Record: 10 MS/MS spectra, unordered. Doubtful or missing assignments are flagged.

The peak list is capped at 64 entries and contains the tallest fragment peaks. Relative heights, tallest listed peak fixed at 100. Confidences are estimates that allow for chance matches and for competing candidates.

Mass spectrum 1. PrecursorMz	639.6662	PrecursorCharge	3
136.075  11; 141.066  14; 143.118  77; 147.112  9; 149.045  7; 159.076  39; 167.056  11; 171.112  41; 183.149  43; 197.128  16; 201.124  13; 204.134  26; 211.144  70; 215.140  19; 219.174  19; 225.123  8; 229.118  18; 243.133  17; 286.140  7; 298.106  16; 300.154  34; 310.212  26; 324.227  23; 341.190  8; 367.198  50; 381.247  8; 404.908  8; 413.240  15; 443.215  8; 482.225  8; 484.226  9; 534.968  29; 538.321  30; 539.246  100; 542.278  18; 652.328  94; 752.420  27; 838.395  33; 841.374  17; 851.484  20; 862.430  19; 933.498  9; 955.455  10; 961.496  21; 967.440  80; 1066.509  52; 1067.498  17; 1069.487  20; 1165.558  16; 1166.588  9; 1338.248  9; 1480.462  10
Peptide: AVELEPLVVEE[Carbamidomethyl]LGDYGK (prob. 0.75); else something unlisted (prob. 0.25)
Interpreted peaks: 136.08 [imm(Y)] | 143.12 [a2] | 147.11 [y1] | 171.11 [b2] | 183.15 [internal PL-CO] | 201.12 [internal VE-CO] | 204.13 [y2] | 211.14 [internal PL] | 215.14 [internal EL-CO] | 225.12 [internal EL-H2O] | 229.12 [internal VE] | 243.13 [internal EL] | 286.14 [internal LGD] | 300.15 [b3] | 310.21 [internal PLV] | 367.20 [y3] | 413.24 [b4] | 482.23 [y4] | 484.23 [y8^2+] | 538.32 [internal PLVVE] | 539.25 [y5] | 542.28 [b5] | 652.33 [y6] | 752.42 [b7] | 838.40 [y7] | 851.48 [b8] | 967.44 [y8] | 1066.51 [y9] | 1165.56 [y10]

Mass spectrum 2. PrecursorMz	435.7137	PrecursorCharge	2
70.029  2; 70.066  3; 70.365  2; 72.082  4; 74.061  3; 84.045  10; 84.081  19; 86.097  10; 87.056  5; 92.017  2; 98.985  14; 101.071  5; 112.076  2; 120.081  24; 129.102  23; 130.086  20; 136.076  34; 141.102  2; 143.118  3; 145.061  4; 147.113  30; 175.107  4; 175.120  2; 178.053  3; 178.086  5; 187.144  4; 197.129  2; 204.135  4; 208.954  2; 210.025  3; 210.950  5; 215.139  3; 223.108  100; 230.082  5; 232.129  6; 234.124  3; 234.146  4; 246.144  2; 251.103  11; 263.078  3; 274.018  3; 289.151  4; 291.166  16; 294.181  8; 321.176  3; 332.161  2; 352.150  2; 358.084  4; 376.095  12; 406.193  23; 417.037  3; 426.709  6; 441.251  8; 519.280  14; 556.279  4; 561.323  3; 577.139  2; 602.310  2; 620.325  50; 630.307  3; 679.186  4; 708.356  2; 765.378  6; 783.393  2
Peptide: SYTLD[Carbamidomethyl]SK (prob. 0.70); else something unlisted (prob. 0.30)
Interpreted peaks: 74.06 [imm(T)] | 84.08 [imm(K-NH3)] | 86.10 [imm(L/I)] | 129.10 [y1-H2O] | 130.09 [y1-NH3] | 136.08 [imm(Y)] | 147.11 [y1] | 187.14 [internal TL-CO] | 197.13 [internal TL-H2O] | 215.14 [internal TL] | 223.11 [a2] | 234.15 [y2] | 251.10 [b2] | 352.15 [b3] | 406.19 [y3] | 426.71 [prec-H2O^2+] | 519.28 [y4] | 602.31 [y5-H2O] | 620.33 [y5] | 765.38 [y6-H2O] | 783.39 [y6]

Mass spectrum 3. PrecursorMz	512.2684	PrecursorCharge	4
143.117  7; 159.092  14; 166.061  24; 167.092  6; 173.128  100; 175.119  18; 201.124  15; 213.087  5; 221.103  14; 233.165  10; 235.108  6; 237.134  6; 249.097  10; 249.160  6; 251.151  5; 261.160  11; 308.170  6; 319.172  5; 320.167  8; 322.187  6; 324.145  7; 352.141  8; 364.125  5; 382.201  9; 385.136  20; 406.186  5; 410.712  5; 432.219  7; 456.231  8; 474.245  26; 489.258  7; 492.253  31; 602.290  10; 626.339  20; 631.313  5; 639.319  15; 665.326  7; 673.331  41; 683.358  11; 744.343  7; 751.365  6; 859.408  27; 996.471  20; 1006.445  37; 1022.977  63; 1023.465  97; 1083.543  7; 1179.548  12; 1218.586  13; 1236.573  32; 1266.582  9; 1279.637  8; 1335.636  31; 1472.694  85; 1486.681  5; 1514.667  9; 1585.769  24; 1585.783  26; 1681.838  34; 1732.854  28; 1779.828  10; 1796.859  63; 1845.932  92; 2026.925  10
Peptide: SILFLHVTGEEH[Carbamidomethyl]GLHGSR (prob. 0.25); else SILFLHVTGEE[Carbamidomethyl]HGLHGSR (prob. 0.15); else SILFLHVTGE[Carbamidomethyl]EHGLHGSR (prob. 0.15); else SILFLHVTGEEHGLH[Carbamidomethyl]GSR (prob. 0.10); else something unlisted (prob. 0.35)
The fragments leave the site open.
Interpreted peaks under the best match: 173.13 [a2] | 175.12 [y1] | 201.12 [b2] | 308.17 [internal GLH] | 319.17 [y3] | 410.71 [y7^2+] | 456.23 [y4] | 474.25 [b12^3+] | 626.34 [y6] | 1236.57 [y11] | 1335.64 [y12] | 1472.69 [y13] | 1585.78 [y14] | 1732.85 [y15] | 1845.93 [y16]

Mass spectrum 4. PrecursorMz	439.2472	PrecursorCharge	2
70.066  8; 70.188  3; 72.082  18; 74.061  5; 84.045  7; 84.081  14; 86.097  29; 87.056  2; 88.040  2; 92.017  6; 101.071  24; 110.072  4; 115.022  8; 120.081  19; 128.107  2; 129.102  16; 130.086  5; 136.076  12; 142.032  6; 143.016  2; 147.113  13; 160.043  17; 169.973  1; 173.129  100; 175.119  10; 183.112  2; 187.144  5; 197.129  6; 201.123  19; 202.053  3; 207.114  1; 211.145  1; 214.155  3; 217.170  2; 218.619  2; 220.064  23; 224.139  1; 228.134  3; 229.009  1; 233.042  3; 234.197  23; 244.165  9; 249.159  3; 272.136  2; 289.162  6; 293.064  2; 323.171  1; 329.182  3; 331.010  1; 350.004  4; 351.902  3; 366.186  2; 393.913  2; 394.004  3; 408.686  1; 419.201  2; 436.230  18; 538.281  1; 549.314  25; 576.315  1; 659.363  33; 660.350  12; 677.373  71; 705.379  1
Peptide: TVQIFNR (prob. 0.99)
Interpreted peaks: 72.08 [imm(V)] | 74.06 [a1] | 84.05 [imm(Q-NH3)] | 86.10 [imm(L/I)] | 87.06 [imm(N)] | 101.07 [imm(Q)] | 120.08 [imm(F)] | 173.13 [a2] | 175.12 [y1] | 183.11 [b2-H2O] | 201.12 [b2] | 228.13 [internal VQ] | 272.14 [y2-NH3] | 289.16 [y2] | 329.18 [b3] | 419.20 [y3-NH3] | 436.23 [y3] | 549.31 [y4] | 660.35 [y5-NH3] | 677.37 [y5]

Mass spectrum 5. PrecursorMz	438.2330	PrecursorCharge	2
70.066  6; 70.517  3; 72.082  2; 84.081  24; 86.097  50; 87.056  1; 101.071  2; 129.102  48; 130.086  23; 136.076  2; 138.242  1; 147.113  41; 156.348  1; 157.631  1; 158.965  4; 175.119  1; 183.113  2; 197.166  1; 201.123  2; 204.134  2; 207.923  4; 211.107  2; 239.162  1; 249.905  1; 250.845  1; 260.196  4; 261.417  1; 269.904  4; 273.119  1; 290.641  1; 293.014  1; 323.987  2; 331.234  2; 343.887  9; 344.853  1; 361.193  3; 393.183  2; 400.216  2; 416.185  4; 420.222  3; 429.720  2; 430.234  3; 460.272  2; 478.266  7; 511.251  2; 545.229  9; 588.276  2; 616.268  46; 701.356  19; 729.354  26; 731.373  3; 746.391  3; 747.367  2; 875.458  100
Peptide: SRD[Carbamidomethyl]EAIK (prob. 0.30); else [Carbamidomethyl]-SRDEAIK (prob. 0.15); else something unlisted (prob. 0.55)
The fragments leave the site open.
Interpreted peaks under the best match: 84.08 [imm(K-NH3)] | 86.10 [imm(L/I)] | 129.10 [y1-H2O] | 130.09 [y1-NH3] | 147.11 [y1] | 260.20 [y2] | 273.12 [b4^2+] | 331.23 [y3] | 416.19 [b3] | 429.72 [prec-NH3^2+] | 460.27 [y4] | 545.23 [b4] | 588.28 [a5] | 616.27 [b5] | 701.36 [a6] | 729.35 [b6] | 875.46 [prec]

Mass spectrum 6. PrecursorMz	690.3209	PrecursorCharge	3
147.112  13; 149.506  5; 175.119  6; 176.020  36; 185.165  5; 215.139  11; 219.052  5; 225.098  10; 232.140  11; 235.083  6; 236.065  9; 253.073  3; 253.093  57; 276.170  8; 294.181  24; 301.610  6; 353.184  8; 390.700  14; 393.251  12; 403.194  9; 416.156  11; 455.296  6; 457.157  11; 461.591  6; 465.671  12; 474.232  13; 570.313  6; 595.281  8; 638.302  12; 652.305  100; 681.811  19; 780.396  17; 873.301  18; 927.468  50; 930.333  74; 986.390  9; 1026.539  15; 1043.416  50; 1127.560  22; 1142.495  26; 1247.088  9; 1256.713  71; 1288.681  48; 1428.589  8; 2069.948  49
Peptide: DHYNNND[Carbamidomethyl]IVFKGFSEGR (prob. 0.70); else something unlisted (prob. 0.30)
Interpreted peaks: 175.12 [y1] | 225.10 [a2] | 232.14 [y2] | 235.08 [b2-H2O] | 253.09 [b2] | 276.17 [internal FK] | 390.70 [y7^2+] | 416.16 [b3] | 457.16 [b7-NH3^2+] | 465.67 [b7^2+] | 570.31 [y10^2+] | 595.28 [y5] | 652.31 [y6] | 780.40 [y7] | 927.47 [y8] | 930.33 [b7] | 1026.54 [y9] | 1043.42 [b8] | 1142.50 [b9]

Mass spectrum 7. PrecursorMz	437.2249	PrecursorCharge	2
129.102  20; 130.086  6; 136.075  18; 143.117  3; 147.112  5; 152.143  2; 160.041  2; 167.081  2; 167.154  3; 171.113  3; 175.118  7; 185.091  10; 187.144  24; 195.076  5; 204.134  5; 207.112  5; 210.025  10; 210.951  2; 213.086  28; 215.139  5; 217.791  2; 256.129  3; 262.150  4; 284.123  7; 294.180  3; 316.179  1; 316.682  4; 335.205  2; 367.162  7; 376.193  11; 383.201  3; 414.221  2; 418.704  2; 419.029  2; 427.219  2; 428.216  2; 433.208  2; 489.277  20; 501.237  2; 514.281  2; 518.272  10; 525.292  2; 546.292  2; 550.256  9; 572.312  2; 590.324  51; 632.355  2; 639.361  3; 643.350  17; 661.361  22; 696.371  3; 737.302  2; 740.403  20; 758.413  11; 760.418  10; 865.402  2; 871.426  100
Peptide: unknown

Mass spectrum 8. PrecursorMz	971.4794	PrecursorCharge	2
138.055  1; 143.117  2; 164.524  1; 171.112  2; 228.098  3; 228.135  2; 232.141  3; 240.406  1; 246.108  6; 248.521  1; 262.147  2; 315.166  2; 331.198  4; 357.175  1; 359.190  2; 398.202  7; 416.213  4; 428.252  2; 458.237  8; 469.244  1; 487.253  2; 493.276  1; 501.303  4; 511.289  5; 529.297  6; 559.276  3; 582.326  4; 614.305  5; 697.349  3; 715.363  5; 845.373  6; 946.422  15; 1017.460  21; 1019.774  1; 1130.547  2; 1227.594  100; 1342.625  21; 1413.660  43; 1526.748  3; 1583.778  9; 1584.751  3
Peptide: TSGLGIADPIATND[Carbamidomethyl]TPEGR (prob. 0.75); else something unlisted (prob. 0.25)
Interpreted peaks: 143.12 [internal GL-CO] | 171.11 [internal GL] | 228.10 [b3-H2O] | 228.14 [internal GLG] | 232.14 [y2] | 246.11 [b3] | 315.17 [internal SGLG] | 331.20 [a4] | 357.18 [internal GIAD] | 359.19 [b4] | 398.20 [b5-H2O] | 416.21 [b5] | 458.24 [y4] | 501.30 [a6] | 511.29 [b6-H2O] | 529.30 [b6] | 559.28 [y5] | 582.33 [b7-H2O] | 614.31 [y11^2+] | 697.35 [b8-H2O] | 715.36 [b8] | 845.37 [y7] | 946.42 [y8] | 1017.46 [y9] | 1130.55 [y10] | 1227.59 [y11] | 1342.63 [y12] | 1413.66 [y13] | 1526.75 [y14] | 1583.78 [y15]

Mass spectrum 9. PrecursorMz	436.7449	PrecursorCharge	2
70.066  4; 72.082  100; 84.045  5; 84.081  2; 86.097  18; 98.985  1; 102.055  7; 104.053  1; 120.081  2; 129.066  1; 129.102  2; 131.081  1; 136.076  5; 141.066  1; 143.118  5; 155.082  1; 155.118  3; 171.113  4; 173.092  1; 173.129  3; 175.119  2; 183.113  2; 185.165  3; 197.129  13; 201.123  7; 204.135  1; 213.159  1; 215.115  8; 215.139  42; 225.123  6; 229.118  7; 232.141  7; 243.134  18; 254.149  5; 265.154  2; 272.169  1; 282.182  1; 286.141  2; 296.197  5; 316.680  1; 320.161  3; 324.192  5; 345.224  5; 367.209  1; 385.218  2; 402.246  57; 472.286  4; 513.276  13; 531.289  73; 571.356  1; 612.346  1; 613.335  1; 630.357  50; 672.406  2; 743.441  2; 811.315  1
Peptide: no confident match

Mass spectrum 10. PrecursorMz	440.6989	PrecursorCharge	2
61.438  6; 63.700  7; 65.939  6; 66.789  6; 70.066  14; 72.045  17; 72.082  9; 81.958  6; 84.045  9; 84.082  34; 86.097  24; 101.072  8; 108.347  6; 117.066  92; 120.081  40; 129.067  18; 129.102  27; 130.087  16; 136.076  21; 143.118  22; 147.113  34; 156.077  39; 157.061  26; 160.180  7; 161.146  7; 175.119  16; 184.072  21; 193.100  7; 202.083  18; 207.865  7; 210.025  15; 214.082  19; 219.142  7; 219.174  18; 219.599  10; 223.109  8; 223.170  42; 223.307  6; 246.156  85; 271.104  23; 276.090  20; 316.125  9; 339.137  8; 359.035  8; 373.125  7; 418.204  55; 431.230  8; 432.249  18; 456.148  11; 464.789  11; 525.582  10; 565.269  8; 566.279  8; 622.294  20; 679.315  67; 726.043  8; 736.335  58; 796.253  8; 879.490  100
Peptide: none found

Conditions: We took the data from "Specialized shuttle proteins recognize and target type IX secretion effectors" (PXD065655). Species sampled: Flavobacterium johnsoniae. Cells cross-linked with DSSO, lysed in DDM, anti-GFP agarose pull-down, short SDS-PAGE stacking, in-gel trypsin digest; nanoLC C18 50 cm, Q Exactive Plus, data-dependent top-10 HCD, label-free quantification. Proteolysis: trypsin. The peptides were measured on Q Exactive Plus. These are deconvoluted peaks, so an ion of higher charge, the precursor included, can appear at its 1+ m/z.